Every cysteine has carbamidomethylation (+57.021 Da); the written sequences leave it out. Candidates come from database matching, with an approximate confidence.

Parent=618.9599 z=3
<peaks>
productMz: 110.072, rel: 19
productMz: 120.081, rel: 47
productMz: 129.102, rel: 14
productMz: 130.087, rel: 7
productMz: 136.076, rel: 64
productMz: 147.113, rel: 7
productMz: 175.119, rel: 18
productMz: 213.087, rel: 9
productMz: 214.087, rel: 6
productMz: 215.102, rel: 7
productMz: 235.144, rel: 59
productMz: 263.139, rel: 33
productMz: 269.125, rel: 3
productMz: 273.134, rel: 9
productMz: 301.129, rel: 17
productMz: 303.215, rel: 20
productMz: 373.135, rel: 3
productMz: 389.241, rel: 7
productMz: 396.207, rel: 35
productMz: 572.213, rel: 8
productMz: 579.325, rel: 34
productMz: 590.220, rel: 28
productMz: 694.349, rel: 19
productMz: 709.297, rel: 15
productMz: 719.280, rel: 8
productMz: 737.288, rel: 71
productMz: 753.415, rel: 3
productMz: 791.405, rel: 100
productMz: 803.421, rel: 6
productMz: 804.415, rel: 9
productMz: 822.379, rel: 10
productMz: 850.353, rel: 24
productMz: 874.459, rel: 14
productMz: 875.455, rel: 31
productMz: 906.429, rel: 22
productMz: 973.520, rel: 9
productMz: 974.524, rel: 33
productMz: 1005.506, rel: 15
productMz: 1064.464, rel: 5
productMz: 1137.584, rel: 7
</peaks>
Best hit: HYSSDFIVDPDFEKR [secure]
Formula: C84H119N21O27; Calculated monoisotopic mass: 1853.8584 Da; Matched intensity: 67%; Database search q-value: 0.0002; Taxon: Clostridioides difficile; Neutral mass: 1853.858 Da; Residues the ladder does not order: H1-Y2, S3-D5, F12-E13
Peak labels: y6 = 791.405, b6 = 737.288, immonium Y = 136.076, immonium F = 120.081, y6^2 = 396.207, y4 = 579.325, b5 = 590.220, y7 = 906.429, y2 = 303.215, immonium H = 110.072, y5 = 694.349, y1 = 175.119, b2 = 301.129, y8 = 1005.506, a6 = 709.297, DP internal = 213.087, a2 = 273.134, b6-18 = 719.280, b5-18 = 572.213, VD internal = 215.102, b9 = 1064.464

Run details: Species of origin: Clostridioides difficile 630. Conditions of this sample: strain: 630; material: spores; extract: total spore proteins, urea 8 M. Proteins were cut into peptides with trypsin. Acquisition details: instrument Q Exactive HF, fragmentation HCD.